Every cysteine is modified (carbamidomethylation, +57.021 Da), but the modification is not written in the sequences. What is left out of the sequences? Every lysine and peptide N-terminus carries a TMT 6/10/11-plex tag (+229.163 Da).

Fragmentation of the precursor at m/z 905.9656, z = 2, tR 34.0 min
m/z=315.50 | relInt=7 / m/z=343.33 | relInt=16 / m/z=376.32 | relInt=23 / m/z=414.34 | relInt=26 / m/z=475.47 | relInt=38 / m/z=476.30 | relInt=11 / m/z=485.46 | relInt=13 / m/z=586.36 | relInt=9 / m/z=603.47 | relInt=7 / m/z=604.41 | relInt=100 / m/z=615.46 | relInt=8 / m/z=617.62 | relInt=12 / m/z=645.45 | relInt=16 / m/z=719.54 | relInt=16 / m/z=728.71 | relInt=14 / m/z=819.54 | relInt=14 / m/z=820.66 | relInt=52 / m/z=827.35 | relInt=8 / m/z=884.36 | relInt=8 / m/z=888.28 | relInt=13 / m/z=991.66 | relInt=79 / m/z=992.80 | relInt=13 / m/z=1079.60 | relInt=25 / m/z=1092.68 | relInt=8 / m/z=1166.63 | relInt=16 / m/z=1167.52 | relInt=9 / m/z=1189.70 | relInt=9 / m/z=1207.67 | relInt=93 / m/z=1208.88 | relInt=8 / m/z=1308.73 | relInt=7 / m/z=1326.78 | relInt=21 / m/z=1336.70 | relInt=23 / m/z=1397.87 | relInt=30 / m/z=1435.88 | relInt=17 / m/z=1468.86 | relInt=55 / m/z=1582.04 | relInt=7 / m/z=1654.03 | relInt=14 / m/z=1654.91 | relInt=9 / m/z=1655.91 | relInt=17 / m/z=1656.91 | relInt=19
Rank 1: LAACSSGDTDEVK (0.99)
Elemental formula: C69[13C]8H129N17[15N]2O28S | Mass error: -1.0 ppm | Explained intensity: 83% | Cleavages seen: 11 of 12 | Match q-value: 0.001 | Protein: Protein phosphatase 1 regulatory subunit 12B (Ppp1r12b, Q8BG95) | Protein positions: 63-75 | Order taken from the database: G7-D8
Assignments: 376.32 y1; 475.47 y2; 604.41 y3; 719.54 y4; 820.66 y5; 1079.60 y8; 1166.63 y9; 1326.78 y10; 1397.87 y11; 1468.86 y12; 343.33 b1; 414.34 b2; 485.46 b3; 645.45 b4; 819.54 b6; 991.66 b8; 1092.68 b9; 1207.67 b10; 1336.70 b11; 1435.88 b12; 586.36 y3-H2O; 1189.70 b10-H2O; 315.50 a1; 617.62 a4; 476.30 y2 13C; 1167.52 y9 13C

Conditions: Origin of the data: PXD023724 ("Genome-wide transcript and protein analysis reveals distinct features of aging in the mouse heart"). Sample: Mus musculus. Sample conditions: strain: Diversity Outbred; material: heart; mixed in run: 10 mice of ages 6, 12 and 18 months, both sexes. The digest was prepared with trypsin. Spectra were acquired by CID fragmentation; the instrument was Orbitrap Fusion. MS2 resolution: low (0.5 m/z tolerance).